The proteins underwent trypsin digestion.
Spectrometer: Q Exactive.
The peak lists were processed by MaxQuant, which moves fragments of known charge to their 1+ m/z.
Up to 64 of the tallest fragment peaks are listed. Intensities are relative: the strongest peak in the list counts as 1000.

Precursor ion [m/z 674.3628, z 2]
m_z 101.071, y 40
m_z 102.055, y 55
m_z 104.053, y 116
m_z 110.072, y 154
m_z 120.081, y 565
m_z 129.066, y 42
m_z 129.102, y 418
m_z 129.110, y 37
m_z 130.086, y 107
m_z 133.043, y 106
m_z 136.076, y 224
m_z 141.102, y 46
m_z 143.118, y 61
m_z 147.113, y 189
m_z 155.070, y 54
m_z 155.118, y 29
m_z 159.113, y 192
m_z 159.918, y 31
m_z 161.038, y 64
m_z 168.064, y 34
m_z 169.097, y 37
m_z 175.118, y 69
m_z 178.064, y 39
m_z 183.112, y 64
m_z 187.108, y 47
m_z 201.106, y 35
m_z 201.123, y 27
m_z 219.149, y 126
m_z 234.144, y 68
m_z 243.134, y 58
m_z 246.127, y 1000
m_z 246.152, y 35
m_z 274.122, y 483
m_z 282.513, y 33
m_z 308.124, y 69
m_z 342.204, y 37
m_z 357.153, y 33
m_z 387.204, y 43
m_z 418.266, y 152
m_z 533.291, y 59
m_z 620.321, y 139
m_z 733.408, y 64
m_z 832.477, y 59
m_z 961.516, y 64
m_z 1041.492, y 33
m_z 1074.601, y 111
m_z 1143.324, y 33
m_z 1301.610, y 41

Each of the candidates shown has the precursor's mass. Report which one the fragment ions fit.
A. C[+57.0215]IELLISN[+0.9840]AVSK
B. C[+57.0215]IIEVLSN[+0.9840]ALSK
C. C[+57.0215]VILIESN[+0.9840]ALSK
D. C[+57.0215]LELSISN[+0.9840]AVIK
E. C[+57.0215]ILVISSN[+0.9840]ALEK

Candidate B. Matches among the b and y ions: 5 for A, 11 for B, 5 for C, 4 for D and 5 for E.

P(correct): 99%
Explained peaks:
  147.113 y1 +K
  234.144 y2 +S
  418.266 y4 +AL
  533.291 y5 +N[+0.9840]
  620.321 y6 +S
  733.408 y7 +L
  832.477 y8 +V
  961.516 y9 +E
  1074.601 y10 +I
  274.122 b2 +C[+57.0215]I
  387.204 b3 +I
  129.102 y1-H2O
  130.086 y1-NH3
  133.043 a1
  246.127 a2
  183.112 internal LS-H2O
  201.123 internal LS
  243.134 internal IE
  342.204 internal IEV
  102.055 Imm-E